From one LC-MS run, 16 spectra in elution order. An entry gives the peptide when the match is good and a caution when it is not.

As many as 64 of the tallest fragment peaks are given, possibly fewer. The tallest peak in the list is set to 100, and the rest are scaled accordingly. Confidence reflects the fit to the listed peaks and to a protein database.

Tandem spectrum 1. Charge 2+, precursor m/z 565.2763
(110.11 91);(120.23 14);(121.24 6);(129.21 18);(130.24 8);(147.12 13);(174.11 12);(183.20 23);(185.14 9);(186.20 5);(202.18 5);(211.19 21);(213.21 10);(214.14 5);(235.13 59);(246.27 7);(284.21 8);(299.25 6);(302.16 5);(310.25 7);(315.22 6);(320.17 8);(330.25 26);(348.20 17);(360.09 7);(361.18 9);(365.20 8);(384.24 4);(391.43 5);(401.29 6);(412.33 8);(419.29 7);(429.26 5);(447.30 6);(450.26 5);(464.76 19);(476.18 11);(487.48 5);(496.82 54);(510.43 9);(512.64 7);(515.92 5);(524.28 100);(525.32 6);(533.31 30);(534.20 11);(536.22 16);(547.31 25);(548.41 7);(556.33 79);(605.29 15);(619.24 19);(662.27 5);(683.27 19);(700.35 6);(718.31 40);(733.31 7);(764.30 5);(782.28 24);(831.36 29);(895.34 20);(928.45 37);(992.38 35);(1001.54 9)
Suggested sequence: HPLVM(ox)GNW(diox)K [0.90]
Chemical formula: C50H76N14O14S; Explained intensity: 36%
Assigned peaks: 147.12 [y1], 365.20 [y2], 536.22 [y4], 683.27 [y5], 782.28 [y6], 895.34 [y7], 992.38 [y8], 496.82 [y8²⁺], 235.13 [b2], 348.20 [b3], 447.30 [b4], 764.30 [y6-H2O], 330.25 [b3-H2O], 429.26 [b4-H2O], 320.17 [a3], 419.29 [a4], 556.33 [precursor-H2O²⁺]

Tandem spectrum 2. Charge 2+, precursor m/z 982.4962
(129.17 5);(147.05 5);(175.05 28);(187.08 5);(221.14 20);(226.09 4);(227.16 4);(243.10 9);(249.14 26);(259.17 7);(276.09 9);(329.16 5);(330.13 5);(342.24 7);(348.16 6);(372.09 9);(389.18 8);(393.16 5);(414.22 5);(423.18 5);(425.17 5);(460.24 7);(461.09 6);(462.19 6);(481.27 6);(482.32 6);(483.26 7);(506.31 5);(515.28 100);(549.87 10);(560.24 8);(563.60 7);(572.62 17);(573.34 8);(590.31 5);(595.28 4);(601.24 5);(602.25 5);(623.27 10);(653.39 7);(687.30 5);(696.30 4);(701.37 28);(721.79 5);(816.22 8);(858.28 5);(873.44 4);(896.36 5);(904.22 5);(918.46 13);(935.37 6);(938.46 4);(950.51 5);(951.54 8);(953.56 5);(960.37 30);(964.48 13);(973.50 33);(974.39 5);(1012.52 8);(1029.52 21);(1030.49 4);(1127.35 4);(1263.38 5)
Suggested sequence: TFVNQETN(deam)GRDQLALTR [0.90]
Chemical formula: C82H134N26O30; Explained intensity: 62%
Assigned peaks: 175.05 [y1], 276.09 [y2], 389.18 [y3], 460.24 [y4], 573.34 [y5], 701.37 [y6], 816.22 [y7], 1029.52 [y9], 515.28 [y9²⁺], 572.62 [y10²⁺], 249.14 [b2], 348.16 [b3], 462.19 [b4], 590.31 [b5], 935.37 [b8], 1263.38 [b11], 259.17 [y2-NH3], 372.09 [y3-NH3], 1012.52 [y9-NH3], 330.13 [b3-H2O], 918.46 [b8-NH3], 221.14 [a2], 623.27 [y11²⁺ or b11-H2O²⁺], 973.50 [precursor-H2O²⁺], 1030.49 [y9+i]

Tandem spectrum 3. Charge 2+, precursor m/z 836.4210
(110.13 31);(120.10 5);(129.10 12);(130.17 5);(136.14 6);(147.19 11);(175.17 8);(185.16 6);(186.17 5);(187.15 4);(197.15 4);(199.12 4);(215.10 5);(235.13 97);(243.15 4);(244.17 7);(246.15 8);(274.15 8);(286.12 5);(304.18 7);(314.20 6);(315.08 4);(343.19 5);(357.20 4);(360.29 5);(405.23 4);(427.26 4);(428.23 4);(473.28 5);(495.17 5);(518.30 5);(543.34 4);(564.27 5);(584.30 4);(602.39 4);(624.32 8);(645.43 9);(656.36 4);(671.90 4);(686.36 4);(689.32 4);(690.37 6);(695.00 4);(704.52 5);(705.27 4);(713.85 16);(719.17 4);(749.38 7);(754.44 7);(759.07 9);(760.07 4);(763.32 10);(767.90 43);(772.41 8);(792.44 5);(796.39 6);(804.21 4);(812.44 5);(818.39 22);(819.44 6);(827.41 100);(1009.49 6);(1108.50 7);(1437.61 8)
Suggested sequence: HPSEIVNVGDEINVK, carrying a sodium ion in place of a proton (+21.982 Da) at an undetermined site [0.90]
Assigned peaks: 147.19 [y1], 246.15 [y2], 360.29 [y3], 473.28 [y4], 602.39 [y5], 796.39 [y7], 1009.49 [y9], 1108.50 [y10], 1437.61 [y13], 767.90 [y14²⁺], 235.13 [b2], 564.27 [b5], 713.85 [b13²⁺], 763.32 [b14²⁺], 129.10 [y1-H2O], 343.19 [y3-NH3], 584.30 [y5-H2O], 759.07 [y14-H2O²⁺], 304.18 [b3-H2O], 645.43 [b6-H2O], 749.38 [a7], 827.41 [precursor-H2O²⁺]

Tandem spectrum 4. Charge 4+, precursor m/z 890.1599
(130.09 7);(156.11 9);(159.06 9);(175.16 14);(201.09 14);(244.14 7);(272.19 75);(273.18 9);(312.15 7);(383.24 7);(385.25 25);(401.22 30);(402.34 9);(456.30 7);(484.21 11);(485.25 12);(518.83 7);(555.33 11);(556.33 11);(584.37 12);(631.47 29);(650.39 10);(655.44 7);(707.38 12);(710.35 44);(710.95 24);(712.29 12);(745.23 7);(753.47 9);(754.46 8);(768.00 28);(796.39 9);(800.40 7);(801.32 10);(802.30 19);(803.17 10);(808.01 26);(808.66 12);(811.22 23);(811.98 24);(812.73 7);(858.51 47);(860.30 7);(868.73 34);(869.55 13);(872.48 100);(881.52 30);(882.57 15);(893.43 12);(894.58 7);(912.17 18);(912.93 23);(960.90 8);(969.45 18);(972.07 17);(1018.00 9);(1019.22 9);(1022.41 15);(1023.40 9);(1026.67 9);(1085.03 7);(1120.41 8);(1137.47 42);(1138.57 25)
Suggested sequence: EVRPPAGWEDPNGTNNSDSN(deam)GTPQAPRPVDEPR [0.95]
Chemical formula: C148H225N47O56; Explained intensity: 47%
Assigned peaks: 175.16 [y1], 272.19 [y2], 401.22 [y3], 712.29 [y6], 518.83 [y9²⁺], 631.47 [y11²⁺], 710.35 [y13²⁺], 768.00 [y14²⁺], 912.93 [y17²⁺], 1026.67 [y19²⁺], 808.01 [y23³⁺], 385.25 [b3], 650.39 [b6], 707.38 [b7], 893.43 [b8], 1022.41 [b9], 1137.47 [b10], 383.24 [y3-H2O], 201.09 [y3²⁺ or a2], 868.73 [y16²⁺ or y7], 159.06 [W immonium], 402.34 [y3+i], 894.58 [b8+i], 1023.40 [b9+i], 1138.57 [b10+i]

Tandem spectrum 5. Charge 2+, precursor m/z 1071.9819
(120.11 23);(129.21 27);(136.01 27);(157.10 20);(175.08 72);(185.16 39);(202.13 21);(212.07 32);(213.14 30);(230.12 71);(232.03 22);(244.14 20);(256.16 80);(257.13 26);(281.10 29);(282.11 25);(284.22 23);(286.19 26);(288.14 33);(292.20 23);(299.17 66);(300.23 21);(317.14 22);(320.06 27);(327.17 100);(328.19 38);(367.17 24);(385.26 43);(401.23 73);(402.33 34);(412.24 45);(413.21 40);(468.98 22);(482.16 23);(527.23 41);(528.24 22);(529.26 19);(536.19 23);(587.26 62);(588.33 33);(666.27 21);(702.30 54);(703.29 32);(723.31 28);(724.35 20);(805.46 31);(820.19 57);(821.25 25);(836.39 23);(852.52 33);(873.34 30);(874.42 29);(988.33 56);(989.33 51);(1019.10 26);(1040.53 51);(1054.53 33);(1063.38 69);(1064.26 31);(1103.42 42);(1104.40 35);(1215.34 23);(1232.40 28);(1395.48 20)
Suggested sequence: QTSLNGFYQDN(deam)GDDADLLR [0.70]; or QTSLNGFYQ(deam)DNGDDADLLR [0.15]
Assigned peaks (top candidate): 175.08 [y1], 288.14 [y2], 401.23 [y3], 587.26 [y5], 702.30 [y6], 1104.40 [y10], 1232.40 [y11], 1395.48 [y12], 230.12 [b2], 317.14 [b3], 157.10 [y1-H2O], 1215.34 [y11-NH3], 212.07 [b2-H2O], 412.24 [b4-H2O], 527.23 [b5-NH3], 202.13 [a2], 1063.38 [precursor-H2O²⁺], 120.11 [F immonium], 136.01 [Y immonium], 703.29 [y6+i]

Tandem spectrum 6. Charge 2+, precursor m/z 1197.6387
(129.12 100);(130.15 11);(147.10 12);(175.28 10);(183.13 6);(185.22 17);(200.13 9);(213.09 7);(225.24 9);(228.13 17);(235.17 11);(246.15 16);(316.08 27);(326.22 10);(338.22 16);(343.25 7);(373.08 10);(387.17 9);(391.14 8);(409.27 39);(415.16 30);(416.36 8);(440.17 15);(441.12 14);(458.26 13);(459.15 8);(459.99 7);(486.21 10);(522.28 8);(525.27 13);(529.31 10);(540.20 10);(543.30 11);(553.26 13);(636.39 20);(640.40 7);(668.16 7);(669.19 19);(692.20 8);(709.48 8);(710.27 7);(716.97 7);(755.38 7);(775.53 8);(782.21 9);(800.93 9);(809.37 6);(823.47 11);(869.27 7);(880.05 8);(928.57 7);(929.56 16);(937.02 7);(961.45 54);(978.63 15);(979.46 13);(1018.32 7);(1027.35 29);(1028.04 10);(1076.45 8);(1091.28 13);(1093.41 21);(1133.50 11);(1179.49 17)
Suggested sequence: LVKPW(diox)VGGYTGKDPLDNIYVK [0.85]
Chemical formula: C112H172N26O32; Explained intensity: 38%
Assigned peaks: 147.10 [y1], 246.15 [y2], 409.27 [y3], 522.28 [y4], 636.39 [y5], 961.45 [y8], 1076.45 [y9], 213.09 [b2], 755.38 [b6], 1133.50 [b10], 880.05 [b16²⁺], 937.02 [b17²⁺], 129.12 [y1-H2O], 228.13 [y2-H2O], 391.14 [y3-H2O], 185.22 [a2]

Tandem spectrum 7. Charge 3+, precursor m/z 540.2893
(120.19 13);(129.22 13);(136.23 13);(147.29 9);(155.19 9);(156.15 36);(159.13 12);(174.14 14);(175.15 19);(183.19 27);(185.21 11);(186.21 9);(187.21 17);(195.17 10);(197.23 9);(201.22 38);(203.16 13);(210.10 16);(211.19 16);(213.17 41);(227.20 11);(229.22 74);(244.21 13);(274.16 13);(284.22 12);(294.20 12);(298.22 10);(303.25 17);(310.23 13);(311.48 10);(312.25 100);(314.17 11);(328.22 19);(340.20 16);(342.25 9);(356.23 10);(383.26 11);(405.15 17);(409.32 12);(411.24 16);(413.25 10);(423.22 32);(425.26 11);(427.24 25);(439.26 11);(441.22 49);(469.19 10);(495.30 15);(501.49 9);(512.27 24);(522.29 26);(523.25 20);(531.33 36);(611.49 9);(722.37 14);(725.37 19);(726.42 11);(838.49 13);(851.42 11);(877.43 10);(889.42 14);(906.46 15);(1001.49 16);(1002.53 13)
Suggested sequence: VSDAMIYIATQHLR picked at isotope +1 [0.30]
Assigned peaks: 175.15 [y1], 425.26 [y3], 213.17 [y3²⁺], 725.37 [y6], 838.49 [y7], 1001.49 [y8], 501.49 [y8²⁺], 722.37 [b13²⁺], 284.22 [b3-H2O], 159.13 [a2], 274.16 [a3], 187.21 [b2 or b4²⁺], 136.23 [Y immonium], 726.42 [y6+i], 1002.53 [y8+i]

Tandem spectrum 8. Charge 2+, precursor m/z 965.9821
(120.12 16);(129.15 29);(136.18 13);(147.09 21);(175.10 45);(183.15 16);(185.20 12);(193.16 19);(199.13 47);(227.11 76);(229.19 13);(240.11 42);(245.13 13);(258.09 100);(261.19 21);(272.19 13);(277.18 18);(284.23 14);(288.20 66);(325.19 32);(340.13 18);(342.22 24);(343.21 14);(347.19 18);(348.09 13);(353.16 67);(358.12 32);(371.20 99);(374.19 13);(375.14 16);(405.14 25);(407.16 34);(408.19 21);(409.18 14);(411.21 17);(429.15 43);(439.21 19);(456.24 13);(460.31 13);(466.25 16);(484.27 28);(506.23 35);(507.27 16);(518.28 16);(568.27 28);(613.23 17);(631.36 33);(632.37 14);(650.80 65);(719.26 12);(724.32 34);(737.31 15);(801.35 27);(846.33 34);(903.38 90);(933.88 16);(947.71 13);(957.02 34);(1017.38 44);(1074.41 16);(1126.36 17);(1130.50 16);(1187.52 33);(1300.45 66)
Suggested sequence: (ac)-AIMASDLGLNPSSAGTDIR [0.80]
Assigned peaks: 175.10 [y1], 288.20 [y2], 719.26 [y7], 903.38 [y9], 1017.38 [y10], 1130.50 [y11], 1187.52 [y12], 1300.45 [y13], 650.80 [y13²⁺], 227.11 [b2], 358.12 [b3], 429.15 [b4], 631.36 [b6], 801.35 [b8], 340.13 [b3-H2O], 411.21 [b4-H2O], 613.23 [b6-H2O], 199.13 [a2], 957.02 [precursor-H2O²⁺]

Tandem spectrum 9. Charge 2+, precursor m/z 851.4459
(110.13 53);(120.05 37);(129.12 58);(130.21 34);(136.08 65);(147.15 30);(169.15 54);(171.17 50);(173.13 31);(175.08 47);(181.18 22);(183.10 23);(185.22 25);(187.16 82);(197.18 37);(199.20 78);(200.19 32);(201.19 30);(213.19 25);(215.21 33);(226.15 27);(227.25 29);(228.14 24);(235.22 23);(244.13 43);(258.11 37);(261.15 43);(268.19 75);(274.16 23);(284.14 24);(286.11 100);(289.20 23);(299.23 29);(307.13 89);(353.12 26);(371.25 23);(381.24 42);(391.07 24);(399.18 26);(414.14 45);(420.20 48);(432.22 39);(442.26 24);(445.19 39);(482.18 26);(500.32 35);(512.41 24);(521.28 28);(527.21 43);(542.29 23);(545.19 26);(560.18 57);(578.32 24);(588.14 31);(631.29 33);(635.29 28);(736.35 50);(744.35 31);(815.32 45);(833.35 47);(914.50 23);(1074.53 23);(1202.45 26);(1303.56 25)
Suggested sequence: (+26)-TASITGAC(cam)VALADALNK [0.90]
Explained intensity: 37%
Assigned peaks: 147.15 [y1], 261.15 [y2], 445.19 [y4], 560.18 [y5], 631.29 [y6], 744.35 [y7], 815.32 [y8], 914.50 [y9], 1074.53 [y10], 1202.45 [y12], 1303.56 [y13], 199.20 [b2], 286.11 [b3], 399.18 [b4], 500.32 [b5], 129.12 [y1-H2O], 542.29 [y5-H2O], 181.18 [b2-H2O], 381.24 [b4-H2O], 482.18 [b5-H2O], 171.17 [a2], 258.11 [a3], 371.25 [a4]

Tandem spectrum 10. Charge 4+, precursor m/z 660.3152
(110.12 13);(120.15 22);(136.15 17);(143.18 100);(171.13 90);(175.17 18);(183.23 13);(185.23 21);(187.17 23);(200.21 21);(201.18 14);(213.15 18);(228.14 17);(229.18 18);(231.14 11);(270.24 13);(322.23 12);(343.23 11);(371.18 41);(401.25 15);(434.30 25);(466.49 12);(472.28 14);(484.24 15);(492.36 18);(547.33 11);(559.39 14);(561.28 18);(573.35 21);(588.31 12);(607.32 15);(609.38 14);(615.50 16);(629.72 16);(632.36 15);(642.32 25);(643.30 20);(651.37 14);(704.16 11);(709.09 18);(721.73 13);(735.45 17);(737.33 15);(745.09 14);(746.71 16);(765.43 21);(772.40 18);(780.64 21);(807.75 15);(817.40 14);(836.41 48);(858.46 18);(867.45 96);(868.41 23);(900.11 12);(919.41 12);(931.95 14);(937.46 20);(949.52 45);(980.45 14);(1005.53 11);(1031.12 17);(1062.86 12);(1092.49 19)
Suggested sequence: AVETIDFM(ox)TAHW(diox)AHLPYDFLGR [0.85]
Chemical formula: C121H172N30O35S; Explained intensity: 43%
Assigned peaks: 175.17 [y1], 492.36 [y4], 607.32 [y5], 867.45 [y7], 434.30 [y7²⁺], 980.45 [y8], 559.39 [y9²⁺], 704.16 [y11²⁺], 772.40 [y12²⁺], 858.46 [y14²⁺], 931.95 [y15²⁺], 1005.53 [y16²⁺], 1062.86 [y17²⁺], 780.64 [y19³⁺], 171.13 [b2], 401.25 [b4], 143.18 [a2], 110.12 [H immonium], 120.15 [F immonium], 136.15 [Y immonium], 868.41 [y7+i]

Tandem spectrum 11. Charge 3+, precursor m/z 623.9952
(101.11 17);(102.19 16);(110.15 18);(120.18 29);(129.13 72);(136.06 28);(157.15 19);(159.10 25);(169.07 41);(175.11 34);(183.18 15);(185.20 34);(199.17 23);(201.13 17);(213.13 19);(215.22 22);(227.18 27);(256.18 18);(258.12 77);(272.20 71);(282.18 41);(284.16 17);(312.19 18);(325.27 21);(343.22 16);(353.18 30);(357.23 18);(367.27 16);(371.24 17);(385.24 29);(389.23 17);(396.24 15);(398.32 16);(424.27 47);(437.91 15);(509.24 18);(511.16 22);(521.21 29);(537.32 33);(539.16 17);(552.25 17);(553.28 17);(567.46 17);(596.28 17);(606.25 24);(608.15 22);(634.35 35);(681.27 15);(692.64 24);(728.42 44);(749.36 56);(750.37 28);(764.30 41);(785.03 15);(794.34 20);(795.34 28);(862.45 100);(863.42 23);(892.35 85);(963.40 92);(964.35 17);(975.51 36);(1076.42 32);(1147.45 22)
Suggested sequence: GAEIPALAALAQN(-nh3)DYTIR [0.70]
Assigned peaks: 175.11 [y1], 389.23 [y3], 552.25 [y4], 764.30 [y6], 892.35 [y7], 963.40 [y8], 1076.42 [y9], 1147.45 [y10], 129.13 [b2], 258.12 [b3], 794.34 [b9], 353.18 [b4-H2O], 521.21 [b6-H2O], 634.35 [b7-H2O], 101.11 [a2], 371.24 [b4 or y3-H2O], 539.16 [b6 or y9²⁺], 136.06 [Y immonium], 964.35 [y8+i]

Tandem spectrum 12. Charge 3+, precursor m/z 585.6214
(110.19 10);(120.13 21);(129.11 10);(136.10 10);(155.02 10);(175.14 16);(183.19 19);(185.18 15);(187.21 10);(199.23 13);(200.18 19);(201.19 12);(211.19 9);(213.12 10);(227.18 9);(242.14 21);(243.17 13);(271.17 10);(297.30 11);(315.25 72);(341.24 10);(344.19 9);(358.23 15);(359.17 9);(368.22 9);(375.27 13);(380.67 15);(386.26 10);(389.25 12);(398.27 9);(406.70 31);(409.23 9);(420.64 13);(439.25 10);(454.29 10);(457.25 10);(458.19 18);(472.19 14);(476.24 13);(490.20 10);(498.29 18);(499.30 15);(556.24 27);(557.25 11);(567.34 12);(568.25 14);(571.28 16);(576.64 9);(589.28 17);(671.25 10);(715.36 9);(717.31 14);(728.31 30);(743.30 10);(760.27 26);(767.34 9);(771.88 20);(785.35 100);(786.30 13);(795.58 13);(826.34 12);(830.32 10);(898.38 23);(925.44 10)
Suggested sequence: (+26)-TNFSLNGPLGGDFSFR [0.85]
Explained intensity: 43%
Assigned peaks: 175.14 [y1], 409.23 [y3], 556.24 [y4], 671.25 [y5], 728.31 [y6], 785.35 [y7], 898.38 [y8], 498.29 [y9²⁺], 242.14 [b2], 389.25 [b3], 476.24 [b4], 589.28 [b5], 760.27 [b7], 717.31 [b14²⁺], 767.34 [y7-H2O], 458.19 [b4-H2O], 571.28 [b5-H2O], 743.30 [b7-NH3], 120.13 [F immonium], 557.25 [y4+i], 786.30 [y7+i]

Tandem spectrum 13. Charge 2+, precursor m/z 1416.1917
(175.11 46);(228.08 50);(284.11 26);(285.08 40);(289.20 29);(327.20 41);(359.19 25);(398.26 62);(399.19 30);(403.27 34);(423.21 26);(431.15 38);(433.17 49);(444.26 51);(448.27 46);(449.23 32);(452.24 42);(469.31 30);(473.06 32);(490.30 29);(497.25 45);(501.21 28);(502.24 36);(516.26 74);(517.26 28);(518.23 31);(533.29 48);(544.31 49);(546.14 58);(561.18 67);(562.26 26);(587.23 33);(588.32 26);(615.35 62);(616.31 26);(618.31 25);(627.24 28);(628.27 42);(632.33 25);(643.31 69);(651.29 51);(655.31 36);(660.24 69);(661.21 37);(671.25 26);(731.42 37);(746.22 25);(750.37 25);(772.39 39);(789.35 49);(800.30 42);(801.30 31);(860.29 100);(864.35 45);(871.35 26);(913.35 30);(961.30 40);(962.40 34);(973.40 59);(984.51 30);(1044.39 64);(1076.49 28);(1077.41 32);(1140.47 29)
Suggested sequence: YGLNLVADDIPEQYVYLNVNNTM(ox)R picked at isotope +1 [0.90]
Chemical formula: C125H192N32O41S; Explained intensity: 26%
Assigned peaks: 175.11 [y1], 423.21 [y3], 651.29 [y5], 750.37 [y6], 864.35 [y7], 1140.47 [y9], 448.27 [b4], 561.18 [b5], 660.24 [b6], 731.42 [b7], 961.30 [b9], 431.15 [b4-NH3], 643.31 [b6-NH3], 632.33 [a6], 562.26 [b5+i], 661.21 [b6+i]

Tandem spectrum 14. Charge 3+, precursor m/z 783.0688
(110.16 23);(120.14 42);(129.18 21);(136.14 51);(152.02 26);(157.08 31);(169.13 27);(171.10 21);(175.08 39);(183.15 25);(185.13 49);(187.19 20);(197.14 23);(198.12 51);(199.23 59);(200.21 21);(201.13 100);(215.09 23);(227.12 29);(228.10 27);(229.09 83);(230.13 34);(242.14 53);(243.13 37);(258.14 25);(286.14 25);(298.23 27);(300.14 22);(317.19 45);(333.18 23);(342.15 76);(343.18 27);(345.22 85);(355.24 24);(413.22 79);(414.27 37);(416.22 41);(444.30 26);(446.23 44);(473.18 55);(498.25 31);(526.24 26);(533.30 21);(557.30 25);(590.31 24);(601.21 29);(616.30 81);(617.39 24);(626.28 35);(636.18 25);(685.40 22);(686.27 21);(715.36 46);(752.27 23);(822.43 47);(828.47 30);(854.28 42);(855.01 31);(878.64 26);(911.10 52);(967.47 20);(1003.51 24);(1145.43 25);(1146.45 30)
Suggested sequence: (+26)-NGFAGYPVVTEDNELVGIITGR [0.90]
Explained intensity: 32%
Assigned peaks: 175.08 [y1], 333.18 [y3], 446.23 [y4], 616.30 [y6], 715.36 [y7], 828.47 [y8], 198.12 [b2], 345.22 [b3], 416.22 [b4], 473.18 [b5], 636.18 [b6], 157.08 [y1-H2O], 215.09 [y2-NH3], 317.19 [a3], 120.14 [F immonium], 136.14 [Y immonium], 617.39 [y6+i]

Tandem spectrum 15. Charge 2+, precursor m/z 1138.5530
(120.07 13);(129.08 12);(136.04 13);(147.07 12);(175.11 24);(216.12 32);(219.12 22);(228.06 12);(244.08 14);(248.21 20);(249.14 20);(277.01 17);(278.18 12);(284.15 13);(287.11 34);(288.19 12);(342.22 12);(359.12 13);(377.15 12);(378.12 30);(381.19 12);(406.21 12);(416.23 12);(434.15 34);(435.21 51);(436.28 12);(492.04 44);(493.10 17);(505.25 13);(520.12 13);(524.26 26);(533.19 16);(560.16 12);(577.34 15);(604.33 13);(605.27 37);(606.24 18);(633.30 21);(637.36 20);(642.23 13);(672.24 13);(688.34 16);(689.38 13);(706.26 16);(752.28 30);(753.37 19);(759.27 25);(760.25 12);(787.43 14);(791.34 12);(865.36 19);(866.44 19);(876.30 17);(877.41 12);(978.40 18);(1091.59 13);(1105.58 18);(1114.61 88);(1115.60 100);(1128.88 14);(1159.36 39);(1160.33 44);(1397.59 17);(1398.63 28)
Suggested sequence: SQAM(ox)VDGN(deam)AYELLLDLFETK picked at isotope +2 [0.65]; or SQAM(ox)VDGNAYELLLDLFETK picked at isotope +3 [0.20]
Assigned peaks (top candidate): 147.07 [y1], 248.21 [y2], 377.15 [y3], 524.26 [y4], 637.36 [y5], 752.28 [y6], 865.36 [y7], 978.40 [y8], 1091.59 [y9], 216.12 [b2], 287.11 [b3], 434.15 [b4], 533.19 [b5], 129.08 [y1-H2O], 416.23 [b4-H2O], 688.34 [b7-NH3], 406.21 [a4], 505.25 [a5], 120.07 [F immonium], 136.04 [Y immonium], 753.37 [y6+i]

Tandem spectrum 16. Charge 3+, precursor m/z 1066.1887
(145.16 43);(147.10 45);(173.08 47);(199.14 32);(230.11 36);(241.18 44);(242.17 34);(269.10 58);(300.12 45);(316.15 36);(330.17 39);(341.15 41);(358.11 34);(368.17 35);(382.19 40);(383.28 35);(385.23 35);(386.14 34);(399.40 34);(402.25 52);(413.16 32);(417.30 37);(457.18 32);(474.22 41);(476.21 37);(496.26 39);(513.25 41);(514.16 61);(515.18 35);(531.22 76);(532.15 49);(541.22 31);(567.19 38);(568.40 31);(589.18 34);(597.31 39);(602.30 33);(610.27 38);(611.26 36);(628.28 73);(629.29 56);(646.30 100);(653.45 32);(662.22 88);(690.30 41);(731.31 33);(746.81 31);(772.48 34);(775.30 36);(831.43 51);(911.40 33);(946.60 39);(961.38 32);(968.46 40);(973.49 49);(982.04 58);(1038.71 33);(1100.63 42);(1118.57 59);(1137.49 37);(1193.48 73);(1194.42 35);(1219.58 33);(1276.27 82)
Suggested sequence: TAGSSGANPFAC(cam)IAAGIASLWGPAHGGAN(deam)EAALK [0.85]
Chemical formula: C139H214N40O45S; Explained intensity: 32%
Assigned peaks: 147.10 [y1], 402.25 [y4], 531.22 [y5], 831.43 [y9], 968.46 [y10], 1193.48 [y13], 946.60 [y20²⁺], 982.04 [y21²⁺], 1038.71 [y22²⁺], 1118.57 [y23²⁺], 173.08 [b2], 230.11 [b3], 961.38 [b11], 145.16 [a2], 646.30 [y6 or b8], 1276.27 [y26²⁺ or b28²⁺], 1194.42 [y13+i]

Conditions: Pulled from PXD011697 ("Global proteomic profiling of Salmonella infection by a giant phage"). Taxonomy: Salmonella phage SPN3US. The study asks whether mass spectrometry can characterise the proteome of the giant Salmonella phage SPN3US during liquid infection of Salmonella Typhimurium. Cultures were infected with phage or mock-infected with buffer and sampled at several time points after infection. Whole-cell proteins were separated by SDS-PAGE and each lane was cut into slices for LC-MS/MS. Cells pelleted, boiled in SDS buffer, separated on 12% SDS-PAGE, each lane cut into six slices, reduced (TCEP), alkylated (iodoacetamide), trypsin digested in gel; HPLC-ESI-MS/MS on Orbitrap Fusion Lumos. Recorded for this sample: material: cells; medium: M9CA medium with glucose. Digest: trypsin. Instrument of acquisition: Orbitrap Fusion Lumos. Fragment m/z values are accurate only to about 0.5.